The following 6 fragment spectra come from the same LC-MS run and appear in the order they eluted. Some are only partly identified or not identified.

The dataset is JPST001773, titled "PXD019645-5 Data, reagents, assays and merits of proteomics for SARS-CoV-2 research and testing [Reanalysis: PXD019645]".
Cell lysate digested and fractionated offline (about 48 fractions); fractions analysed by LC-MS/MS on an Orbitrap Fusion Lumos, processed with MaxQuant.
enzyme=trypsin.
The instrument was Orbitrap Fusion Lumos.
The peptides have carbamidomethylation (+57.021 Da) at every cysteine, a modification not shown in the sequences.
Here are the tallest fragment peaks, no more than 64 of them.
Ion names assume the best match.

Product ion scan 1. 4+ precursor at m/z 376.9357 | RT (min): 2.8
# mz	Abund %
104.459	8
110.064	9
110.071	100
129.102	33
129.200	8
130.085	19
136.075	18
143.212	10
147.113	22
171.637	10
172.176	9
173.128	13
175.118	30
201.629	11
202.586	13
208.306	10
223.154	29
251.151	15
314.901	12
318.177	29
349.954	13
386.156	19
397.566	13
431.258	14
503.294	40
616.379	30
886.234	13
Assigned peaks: none made
Candidate: unknown
Precursor neutral mass: 1503.714 Da

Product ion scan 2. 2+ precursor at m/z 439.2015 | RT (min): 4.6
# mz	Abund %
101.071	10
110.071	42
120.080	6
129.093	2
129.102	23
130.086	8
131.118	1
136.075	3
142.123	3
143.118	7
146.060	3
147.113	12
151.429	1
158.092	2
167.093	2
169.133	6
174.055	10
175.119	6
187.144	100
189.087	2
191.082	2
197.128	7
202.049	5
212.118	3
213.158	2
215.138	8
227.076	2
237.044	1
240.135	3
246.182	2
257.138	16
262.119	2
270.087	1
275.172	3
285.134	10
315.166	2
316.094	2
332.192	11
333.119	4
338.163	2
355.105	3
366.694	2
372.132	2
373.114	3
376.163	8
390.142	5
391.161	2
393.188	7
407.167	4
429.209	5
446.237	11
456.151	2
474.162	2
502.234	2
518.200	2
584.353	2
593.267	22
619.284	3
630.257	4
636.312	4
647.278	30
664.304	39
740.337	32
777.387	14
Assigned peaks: none made
Candidate: unidentified
Precursor neutral mass: 876.388 Da

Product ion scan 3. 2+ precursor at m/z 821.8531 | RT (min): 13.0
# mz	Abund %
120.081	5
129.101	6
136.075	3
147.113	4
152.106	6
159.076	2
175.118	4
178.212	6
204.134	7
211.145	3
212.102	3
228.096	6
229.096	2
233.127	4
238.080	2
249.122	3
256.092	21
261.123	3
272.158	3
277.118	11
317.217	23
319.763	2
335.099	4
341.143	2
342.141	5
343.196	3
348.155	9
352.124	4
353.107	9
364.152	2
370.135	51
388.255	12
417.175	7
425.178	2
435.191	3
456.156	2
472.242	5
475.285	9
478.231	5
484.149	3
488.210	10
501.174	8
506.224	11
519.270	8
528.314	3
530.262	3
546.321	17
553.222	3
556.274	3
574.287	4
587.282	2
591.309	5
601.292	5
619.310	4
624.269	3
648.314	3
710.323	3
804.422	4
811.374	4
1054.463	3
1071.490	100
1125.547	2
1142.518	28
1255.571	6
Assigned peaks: none made
Candidate: unidentified
Precursor neutral mass: 1641.692 Da

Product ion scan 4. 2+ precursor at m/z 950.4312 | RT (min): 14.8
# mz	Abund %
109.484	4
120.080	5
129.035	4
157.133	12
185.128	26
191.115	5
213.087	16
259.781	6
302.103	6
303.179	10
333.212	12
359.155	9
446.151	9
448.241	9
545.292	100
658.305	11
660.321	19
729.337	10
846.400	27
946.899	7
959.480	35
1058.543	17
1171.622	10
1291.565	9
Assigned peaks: none made
Candidate: no peptide assigned
Precursor neutral mass: 1898.848 Da

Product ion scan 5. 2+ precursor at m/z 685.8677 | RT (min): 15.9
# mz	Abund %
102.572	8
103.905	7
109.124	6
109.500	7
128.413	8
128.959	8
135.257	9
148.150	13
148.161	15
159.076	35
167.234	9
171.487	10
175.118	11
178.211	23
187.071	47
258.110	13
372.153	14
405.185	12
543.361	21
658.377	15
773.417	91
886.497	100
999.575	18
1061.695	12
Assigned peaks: none made
Candidate: no confident match
Precursor neutral mass: 1369.721 Da

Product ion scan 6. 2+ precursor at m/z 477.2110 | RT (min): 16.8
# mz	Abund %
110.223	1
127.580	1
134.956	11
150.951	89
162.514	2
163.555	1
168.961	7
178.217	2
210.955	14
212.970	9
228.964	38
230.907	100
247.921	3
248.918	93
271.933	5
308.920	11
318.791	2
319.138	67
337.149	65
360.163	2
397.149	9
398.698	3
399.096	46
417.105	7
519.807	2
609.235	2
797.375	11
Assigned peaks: none made
Candidate: no reliable match
Precursor neutral mass: 952.407 Da